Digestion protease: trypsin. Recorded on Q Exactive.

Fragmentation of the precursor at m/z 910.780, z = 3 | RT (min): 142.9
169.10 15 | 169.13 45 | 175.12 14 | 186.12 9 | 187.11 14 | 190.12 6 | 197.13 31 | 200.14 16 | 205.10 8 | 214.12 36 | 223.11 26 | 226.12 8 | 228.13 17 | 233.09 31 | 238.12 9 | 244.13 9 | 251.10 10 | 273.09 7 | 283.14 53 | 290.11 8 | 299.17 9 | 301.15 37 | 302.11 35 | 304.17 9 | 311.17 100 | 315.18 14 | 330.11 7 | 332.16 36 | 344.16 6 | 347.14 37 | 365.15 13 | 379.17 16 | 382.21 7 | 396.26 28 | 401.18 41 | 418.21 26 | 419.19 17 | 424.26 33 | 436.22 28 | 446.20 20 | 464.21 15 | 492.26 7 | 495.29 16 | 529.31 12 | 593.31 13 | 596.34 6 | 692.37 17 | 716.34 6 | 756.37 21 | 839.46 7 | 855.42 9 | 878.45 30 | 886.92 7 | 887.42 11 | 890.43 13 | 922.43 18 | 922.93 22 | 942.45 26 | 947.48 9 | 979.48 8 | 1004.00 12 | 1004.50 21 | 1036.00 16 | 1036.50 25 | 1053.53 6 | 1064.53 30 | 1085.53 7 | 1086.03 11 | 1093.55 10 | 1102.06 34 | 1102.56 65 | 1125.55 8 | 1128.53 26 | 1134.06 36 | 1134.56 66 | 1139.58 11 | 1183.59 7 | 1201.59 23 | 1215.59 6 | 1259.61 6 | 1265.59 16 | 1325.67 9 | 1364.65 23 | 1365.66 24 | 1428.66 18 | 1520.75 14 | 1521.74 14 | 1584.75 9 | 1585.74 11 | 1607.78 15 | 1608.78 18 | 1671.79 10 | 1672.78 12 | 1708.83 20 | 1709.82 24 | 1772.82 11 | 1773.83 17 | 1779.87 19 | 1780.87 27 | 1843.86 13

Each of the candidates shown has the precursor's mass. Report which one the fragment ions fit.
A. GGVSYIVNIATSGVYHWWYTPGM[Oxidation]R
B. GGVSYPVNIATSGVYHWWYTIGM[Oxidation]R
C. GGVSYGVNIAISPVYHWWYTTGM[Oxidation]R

Candidate B. b and y ions that find a matching peak: 7 for A, 22 for B and 8 for C.

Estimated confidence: 99%
Peaks accounted for: 175.12 y1, 186.12 a3, 214.12 b3, 226.12 internal GVS-H2O, 238.12 y4-NH3^2+, 244.13 internal GVS, 283.14 b4-H2O, 299.17 internal NIA, 301.15 b4, 311.17 internal PVN, 315.18 y3-CH4SO, 379.17 y3, 424.26 internal PVNI, 436.22 a5, 446.20 b5-H2O, 464.21 b5, 492.26 y4, 495.29 internal PVNIA, 529.31 y5-CH4SO, 593.31 y5, 596.34 internal PVNIAT, 692.37 y6-CH4SO, 756.37 y6, 878.45 y7-CH4SO, 886.92 y14^2+, 887.42 y14^2+ iso1, 890.43 y15-CH4SO^2+, 922.43 y15^2+, 922.93 y15^2+ iso1, 942.45 y7, 1004.00 y17-CH4SO^2+, 1004.50 y17-CH4SO^2+ iso1, 1036.00 y17^2+, 1036.50 y17^2+ iso1, 1053.53 y18-CH4SO^2+, 1064.53 y8-CH4SO, 1085.53 y18^2+, 1086.03 y18^2+ iso1, 1102.06 y19-CH4SO^2+, 1102.56 y19-CH4SO^2+ iso1, 1125.55 y19-NH3^2+, 1128.53 y8, 1134.06 y19^2+, 1134.56 y19^2+ iso1, 1183.59 y20-CH4SO^2+, 1201.59 y9-CH4SO, 1215.59 y20^2+, 1265.59 y9, 1364.65 y10-CH4SO, 1365.66 parent^2+, 1428.66 y10, 1520.75 y12-CH4SO, 1521.74 y12-CH4SO iso1, 1584.75 y12, 1585.74 y12 iso1, 1607.78 y13-CH4SO, 1608.78 y13-CH4SO iso1, 1671.79 y13, 1672.78 y13 iso1, 1708.83 y14-CH4SO, 1709.82 y14-CH4SO iso1, 1772.82 y14, 1773.83 y14 iso1, 1779.87 y15-CH4SO, 1780.87 y15-CH4SO iso1, 1843.86 y15